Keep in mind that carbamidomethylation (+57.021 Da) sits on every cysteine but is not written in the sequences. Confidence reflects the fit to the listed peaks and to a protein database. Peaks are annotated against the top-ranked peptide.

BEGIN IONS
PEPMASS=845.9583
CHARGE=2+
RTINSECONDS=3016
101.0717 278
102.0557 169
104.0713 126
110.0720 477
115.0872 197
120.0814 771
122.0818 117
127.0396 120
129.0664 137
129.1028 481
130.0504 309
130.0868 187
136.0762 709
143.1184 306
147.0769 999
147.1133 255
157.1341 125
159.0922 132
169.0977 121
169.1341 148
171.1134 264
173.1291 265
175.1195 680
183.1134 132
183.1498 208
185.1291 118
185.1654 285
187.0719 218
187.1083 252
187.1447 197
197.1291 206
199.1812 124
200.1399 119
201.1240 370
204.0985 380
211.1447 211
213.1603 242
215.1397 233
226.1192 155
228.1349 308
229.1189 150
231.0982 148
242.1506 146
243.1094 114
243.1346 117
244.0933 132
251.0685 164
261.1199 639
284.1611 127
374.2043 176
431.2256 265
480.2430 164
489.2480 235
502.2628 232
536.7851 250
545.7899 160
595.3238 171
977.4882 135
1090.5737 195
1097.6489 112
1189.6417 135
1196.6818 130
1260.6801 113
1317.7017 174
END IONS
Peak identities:
147.0769 y1
204.0985 y2
261.1199 y3
374.2043 y4
431.2256 y5
502.2628 y6
201.1240 b2
977.4882 b9
489.2480 b9++
1090.5737 b10
545.7899 b10++
1189.6417 b11
595.3238 b11++
1260.6801 b12
1317.7017 b13
129.0664 y1-H2O
130.0504 y1-NH3
187.0719 y2-NH3
243.1094 y3-H2O
244.0933 y3-NH3
183.1134 b2-H2O
284.1611 b3-CH4SO
480.2430 b9-H2O++
536.7851 b10-H2O++
1196.6818 b12-CH4SO
173.1291 a2
143.1184 int(VA-CO)
169.0977 int(AP)
171.1134 int(VA)
185.1654 int(IV-CO)
213.1603 int(IV)
228.1349 int(VAG)
242.1506 int(AGI)
101.0717 imm Q
120.0814 imm F
Putative peptide: SIM(+15.99)RAPFASIVAGIGGQ
Confidence: 80%
Close rivals: SIMRAP(+15.99)FASIVAGIGGQ (20%)
The site of the modification is ambiguous.
Observed mass: 1689.902 Da

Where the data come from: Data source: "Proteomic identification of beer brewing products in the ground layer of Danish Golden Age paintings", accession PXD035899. Recorded for this sample: material: painting ground layer (canvas). Protease: trypsin. Acquired on Q Exactive HF with HCD.